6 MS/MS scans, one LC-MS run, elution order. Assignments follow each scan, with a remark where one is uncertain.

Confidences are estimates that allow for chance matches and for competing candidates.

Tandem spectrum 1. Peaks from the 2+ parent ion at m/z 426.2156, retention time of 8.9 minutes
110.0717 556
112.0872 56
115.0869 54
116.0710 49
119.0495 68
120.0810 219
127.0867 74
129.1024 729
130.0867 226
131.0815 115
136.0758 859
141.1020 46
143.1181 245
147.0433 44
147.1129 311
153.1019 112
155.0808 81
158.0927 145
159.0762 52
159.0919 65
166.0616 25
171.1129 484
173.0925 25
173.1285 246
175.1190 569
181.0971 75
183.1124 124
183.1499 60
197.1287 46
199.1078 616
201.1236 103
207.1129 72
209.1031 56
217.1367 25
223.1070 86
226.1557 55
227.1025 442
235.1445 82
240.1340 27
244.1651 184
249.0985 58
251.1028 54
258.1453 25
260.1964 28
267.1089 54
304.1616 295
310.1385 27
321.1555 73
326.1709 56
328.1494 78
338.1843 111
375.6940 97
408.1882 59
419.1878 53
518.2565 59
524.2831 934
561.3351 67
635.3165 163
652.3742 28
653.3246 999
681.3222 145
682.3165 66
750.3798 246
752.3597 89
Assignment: VAYVDER, probability 95%
Modifications: none | Mass error: -2.2 ppm | Matched intensity: 27%
Labelled peaks: {"112.0872": "imm. R-NH3", "136.0758": "imm. Y", "143.1181": "a2", "153.1019": "b2-H2O", "158.0927": "y1-NH3", "171.1129": "b2", "175.1190": "y1", "304.1616": "y2", "419.1878": "y3", "518.2565": "y4", "681.3222": "y5", "752.3597": "y6"}

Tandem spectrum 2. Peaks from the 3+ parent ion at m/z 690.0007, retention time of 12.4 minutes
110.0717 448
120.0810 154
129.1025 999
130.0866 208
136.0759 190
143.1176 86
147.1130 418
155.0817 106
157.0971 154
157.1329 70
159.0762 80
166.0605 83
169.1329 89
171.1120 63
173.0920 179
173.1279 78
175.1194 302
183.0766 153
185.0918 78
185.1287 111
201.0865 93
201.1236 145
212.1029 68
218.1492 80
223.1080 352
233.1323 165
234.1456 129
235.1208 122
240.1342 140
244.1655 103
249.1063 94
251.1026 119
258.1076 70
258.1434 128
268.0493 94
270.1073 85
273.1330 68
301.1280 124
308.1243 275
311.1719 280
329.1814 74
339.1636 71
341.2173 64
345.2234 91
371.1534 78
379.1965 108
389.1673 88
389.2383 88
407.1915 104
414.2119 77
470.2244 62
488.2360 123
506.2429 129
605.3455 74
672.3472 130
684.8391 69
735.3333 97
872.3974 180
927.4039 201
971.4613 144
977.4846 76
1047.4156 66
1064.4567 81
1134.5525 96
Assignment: none found

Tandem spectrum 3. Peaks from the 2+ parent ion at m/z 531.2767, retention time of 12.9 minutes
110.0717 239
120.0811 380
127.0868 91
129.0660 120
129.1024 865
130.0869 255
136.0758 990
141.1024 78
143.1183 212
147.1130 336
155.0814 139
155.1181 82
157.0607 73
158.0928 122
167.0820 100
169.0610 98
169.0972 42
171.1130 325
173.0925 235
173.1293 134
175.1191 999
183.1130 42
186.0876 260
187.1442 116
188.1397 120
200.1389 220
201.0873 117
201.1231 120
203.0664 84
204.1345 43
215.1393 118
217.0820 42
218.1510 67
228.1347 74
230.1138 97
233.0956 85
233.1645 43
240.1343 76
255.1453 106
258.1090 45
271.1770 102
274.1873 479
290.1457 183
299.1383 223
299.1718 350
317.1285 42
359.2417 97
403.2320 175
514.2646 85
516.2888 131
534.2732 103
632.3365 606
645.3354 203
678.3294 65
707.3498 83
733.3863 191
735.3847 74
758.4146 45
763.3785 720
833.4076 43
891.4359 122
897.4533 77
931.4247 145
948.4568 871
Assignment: IGQMTQIDR, probability 95%
Modifications: none | Mass error: +5.0 ppm | Matched intensity: 39%
Labelled peaks: {"143.1183": "a2", "158.0928": "y1-NH3", "171.1130": "b2", "175.1191": "y1", "271.1770": "a3", "290.1457": "y2", "299.1718": "b3", "317.1285": "internal GQM", "403.2320": "y3", "514.2646": "y4-NH3", "632.3365": "y5", "763.3785": "y6", "891.4359": "y7", "931.4247": "y8-NH3", "948.4568": "y8"}

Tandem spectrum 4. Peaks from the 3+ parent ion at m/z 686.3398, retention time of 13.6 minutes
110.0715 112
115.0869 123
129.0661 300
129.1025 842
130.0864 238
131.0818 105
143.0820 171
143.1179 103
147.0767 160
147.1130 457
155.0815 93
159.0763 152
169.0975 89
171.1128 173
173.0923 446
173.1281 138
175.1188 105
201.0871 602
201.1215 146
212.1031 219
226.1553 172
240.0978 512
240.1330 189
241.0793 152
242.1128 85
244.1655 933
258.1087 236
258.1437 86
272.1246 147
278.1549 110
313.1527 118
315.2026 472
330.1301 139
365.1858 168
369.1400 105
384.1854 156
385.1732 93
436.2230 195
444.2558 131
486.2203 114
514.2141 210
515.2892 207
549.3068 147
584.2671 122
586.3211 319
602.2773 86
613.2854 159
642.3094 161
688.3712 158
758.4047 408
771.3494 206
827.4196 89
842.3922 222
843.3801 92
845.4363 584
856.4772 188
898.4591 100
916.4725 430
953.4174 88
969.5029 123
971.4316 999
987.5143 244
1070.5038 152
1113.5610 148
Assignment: no reliable match

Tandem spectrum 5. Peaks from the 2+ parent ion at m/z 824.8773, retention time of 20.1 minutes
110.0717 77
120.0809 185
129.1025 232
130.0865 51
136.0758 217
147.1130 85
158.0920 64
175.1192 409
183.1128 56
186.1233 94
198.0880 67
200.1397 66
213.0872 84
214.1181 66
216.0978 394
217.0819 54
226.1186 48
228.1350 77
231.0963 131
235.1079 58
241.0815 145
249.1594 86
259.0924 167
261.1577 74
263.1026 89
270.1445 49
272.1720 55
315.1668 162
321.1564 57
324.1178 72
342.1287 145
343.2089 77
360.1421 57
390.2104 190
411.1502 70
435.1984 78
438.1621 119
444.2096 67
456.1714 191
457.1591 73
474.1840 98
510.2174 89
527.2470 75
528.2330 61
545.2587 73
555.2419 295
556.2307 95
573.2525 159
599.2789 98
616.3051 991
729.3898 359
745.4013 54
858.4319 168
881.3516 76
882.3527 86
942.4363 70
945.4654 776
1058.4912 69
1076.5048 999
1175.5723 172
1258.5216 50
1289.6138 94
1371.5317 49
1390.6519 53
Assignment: unknown

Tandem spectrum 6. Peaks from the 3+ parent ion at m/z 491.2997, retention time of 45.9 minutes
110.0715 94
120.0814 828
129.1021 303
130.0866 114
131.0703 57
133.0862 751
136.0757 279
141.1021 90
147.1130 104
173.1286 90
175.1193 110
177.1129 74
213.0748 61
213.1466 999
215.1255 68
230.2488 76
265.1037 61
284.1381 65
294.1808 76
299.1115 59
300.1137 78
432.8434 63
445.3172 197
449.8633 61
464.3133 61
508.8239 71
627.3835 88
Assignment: not identified

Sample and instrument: Digestion of the proteins employed trypsin. Data acquired on Q Exactive.